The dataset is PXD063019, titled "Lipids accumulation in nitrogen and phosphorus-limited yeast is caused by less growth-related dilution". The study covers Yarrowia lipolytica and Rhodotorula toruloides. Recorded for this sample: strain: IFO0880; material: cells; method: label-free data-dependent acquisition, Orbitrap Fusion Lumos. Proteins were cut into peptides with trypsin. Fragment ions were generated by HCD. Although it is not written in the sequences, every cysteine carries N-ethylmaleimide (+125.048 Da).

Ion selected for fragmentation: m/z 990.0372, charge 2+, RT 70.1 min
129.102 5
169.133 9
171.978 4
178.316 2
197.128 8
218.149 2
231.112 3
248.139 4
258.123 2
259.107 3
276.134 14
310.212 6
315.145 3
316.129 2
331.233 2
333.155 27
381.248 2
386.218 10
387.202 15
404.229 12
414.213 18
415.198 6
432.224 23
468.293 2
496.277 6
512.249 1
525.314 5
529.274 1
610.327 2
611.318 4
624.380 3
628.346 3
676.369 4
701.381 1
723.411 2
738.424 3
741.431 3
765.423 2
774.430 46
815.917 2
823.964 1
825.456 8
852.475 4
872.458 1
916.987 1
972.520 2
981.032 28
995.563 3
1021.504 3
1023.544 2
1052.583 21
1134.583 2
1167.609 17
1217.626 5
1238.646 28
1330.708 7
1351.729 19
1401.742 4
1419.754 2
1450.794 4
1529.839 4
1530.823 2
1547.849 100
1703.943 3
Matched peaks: 129.102: y1-H2O, 169.133: internal VP-CO, 197.128: internal VP, 218.149: y2, 248.139: a2, 258.123: b2-H2O, 259.107: b2-NH3, 276.134: b2, 310.212: internal PVI, 315.145: b3-H2O, 316.129: b3-NH3, 331.233: y3, 333.155: b3, 381.248: internal PVIA, 404.229: a4, 414.213: b4-H2O, 415.198: b4-NH3, 432.224: b4, 468.293: y4, 496.277: internal PVIAD, 512.249: b5-NH3, 525.314: y5, 529.274: b5, 611.318: b6-NH3, 624.380: y6, 628.346: b6, 676.369: y14++, 723.411: b7-H2O, 738.424: y7, 741.431: b7, 765.423: y16-H2O++, 774.430: y16++, 815.917: b17-H2O++, 823.964: y17++, 825.456: y8, 852.475: y18++, 872.458: b18-H2O++, 916.987: b19++, 981.032: parent-H2O++, 995.563: y10, 1052.583: y11, 1167.609: y12, 1238.646: y13, 1351.729: y14, 1450.794: y15, 1529.839: y16-H2O, 1530.823: y16-NH3, 1547.849: y16, 1703.943: y18
Leading candidate: QFGVPVIADGGISNVGHIAK
How sure: secure
Elemental formula: C89H143N25O26
Error: -1.9 ppm
Explained intensity: 89%
Bonds covered: 17 of 19
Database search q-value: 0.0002
Neutral mass: 1978.060 Da